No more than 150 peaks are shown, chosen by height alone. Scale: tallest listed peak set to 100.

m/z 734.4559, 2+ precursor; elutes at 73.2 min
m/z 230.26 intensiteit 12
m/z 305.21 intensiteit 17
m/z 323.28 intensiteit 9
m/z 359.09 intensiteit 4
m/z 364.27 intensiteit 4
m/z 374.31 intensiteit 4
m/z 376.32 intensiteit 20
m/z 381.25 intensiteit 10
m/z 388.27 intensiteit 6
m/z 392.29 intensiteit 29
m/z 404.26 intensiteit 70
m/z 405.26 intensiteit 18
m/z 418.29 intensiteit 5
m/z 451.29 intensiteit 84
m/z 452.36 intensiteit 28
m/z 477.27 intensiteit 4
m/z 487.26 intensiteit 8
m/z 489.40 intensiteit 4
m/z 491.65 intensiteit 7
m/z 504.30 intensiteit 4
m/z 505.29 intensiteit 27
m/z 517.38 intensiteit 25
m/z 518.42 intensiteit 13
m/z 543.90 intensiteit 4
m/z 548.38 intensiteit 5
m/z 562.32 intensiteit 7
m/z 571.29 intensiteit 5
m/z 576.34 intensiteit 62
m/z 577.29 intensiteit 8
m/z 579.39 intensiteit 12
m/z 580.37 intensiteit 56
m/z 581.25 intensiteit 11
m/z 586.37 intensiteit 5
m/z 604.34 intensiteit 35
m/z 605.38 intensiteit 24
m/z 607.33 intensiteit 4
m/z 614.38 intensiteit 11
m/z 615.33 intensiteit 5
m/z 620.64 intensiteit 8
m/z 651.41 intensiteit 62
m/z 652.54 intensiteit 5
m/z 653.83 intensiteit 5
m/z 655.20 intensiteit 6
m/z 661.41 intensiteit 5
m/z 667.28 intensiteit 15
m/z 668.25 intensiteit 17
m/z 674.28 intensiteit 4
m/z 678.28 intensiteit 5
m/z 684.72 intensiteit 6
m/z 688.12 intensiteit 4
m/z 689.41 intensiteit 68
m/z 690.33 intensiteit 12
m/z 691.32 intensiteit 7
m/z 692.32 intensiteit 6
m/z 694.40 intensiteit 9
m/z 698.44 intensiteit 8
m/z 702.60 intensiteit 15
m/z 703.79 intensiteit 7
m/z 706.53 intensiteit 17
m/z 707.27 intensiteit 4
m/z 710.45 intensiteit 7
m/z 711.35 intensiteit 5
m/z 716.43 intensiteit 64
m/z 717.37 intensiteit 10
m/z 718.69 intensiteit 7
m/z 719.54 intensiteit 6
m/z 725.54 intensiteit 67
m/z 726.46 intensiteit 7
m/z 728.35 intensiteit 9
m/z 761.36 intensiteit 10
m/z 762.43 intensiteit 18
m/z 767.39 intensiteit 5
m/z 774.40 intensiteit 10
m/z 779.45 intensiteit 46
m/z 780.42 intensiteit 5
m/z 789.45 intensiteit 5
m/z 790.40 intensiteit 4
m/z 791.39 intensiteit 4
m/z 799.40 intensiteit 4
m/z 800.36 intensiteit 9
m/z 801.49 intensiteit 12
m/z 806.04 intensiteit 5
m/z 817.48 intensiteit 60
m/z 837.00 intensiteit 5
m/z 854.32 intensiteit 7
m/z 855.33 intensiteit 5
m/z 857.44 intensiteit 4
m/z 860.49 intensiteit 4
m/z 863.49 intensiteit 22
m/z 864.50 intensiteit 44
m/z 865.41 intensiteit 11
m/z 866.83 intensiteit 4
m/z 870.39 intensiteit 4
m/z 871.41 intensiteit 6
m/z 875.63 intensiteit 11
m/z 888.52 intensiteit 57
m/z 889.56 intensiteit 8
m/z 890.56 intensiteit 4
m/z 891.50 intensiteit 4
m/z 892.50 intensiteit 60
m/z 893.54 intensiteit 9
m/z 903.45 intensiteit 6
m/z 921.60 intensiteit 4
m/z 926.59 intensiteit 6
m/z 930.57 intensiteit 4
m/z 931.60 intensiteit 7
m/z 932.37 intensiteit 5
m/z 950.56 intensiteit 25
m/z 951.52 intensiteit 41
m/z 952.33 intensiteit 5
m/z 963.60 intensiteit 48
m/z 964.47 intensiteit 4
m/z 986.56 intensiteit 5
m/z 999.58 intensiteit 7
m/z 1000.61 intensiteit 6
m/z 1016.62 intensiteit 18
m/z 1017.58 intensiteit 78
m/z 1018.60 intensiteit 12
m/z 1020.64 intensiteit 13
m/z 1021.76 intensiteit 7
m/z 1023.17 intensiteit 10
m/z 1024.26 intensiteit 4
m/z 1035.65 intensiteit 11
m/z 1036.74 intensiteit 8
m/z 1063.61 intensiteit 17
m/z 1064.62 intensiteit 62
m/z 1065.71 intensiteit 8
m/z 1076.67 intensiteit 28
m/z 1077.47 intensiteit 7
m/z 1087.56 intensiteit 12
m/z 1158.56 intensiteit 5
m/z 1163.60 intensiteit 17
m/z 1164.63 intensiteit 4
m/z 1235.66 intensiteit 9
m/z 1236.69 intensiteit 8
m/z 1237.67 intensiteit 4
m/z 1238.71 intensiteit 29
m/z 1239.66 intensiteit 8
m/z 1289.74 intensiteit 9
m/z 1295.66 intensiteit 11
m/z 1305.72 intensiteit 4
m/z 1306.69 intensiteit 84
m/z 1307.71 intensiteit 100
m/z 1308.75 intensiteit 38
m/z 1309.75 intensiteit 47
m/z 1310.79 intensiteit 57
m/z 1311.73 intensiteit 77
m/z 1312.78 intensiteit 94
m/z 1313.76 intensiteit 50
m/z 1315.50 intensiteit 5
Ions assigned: 451.29 is y1, 580.37 is y2, 651.41 is y3, 779.45 is y4, 892.50 is y5, 963.60 is y6, 1076.67 is y7, 392.29 is b1, 505.29 is b2, 576.34 is b3, 689.41 is b4, 817.48 is b5, 888.52 is b6, 1017.58 is b7, 562.32 is y2-H2O, 762.43 is y4-NH3, 487.26 is b2-H2O, 799.40 is b5-H2O, 871.41 is b6-NH3, 999.58 is b7-H2O, 364.27 is a1, 477.27 is a2, 548.38 is a3, 661.41 is a4, 789.45 is a5, 860.49 is a6, 725.54 is precursor-H2O++, 452.36 is y1 iso1, 577.29 is b3 iso1, 581.25 is y2 iso1, 652.54 is y3 iso1, 690.33 is b4 iso1, 780.42 is y4 iso1, 889.56 is b6 iso1, 893.54 is y5 iso1, 964.47 is y6 iso1, 1018.60 is b7 iso1
First choice: (+304.21)-SLALQAEK(+304.21), 0.99
Modifications: a TMTpro tag on the N-terminus and a TMTpro tag on K8
Precursor error: +1.3 ppm
Matched intensity: 37%
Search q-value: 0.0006
Organism: Rattus norvegicus
Measured neutral mass: 1466.897 Da

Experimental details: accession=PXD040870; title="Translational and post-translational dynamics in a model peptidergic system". The sample analysed here came from Rattus norvegicus. Sample conditions: strain: Sprague Dawley; material: supraoptic nucleus (neuronal cell bodies); group: treatments mixed within TMT plex: control and 48 h water deprivation; fraction: 13. enzyme=trypsin. MS2 spectra: CID, acquired on Orbitrap Fusion Lumos. Expect fragment mass errors of up to 0.5 m/z.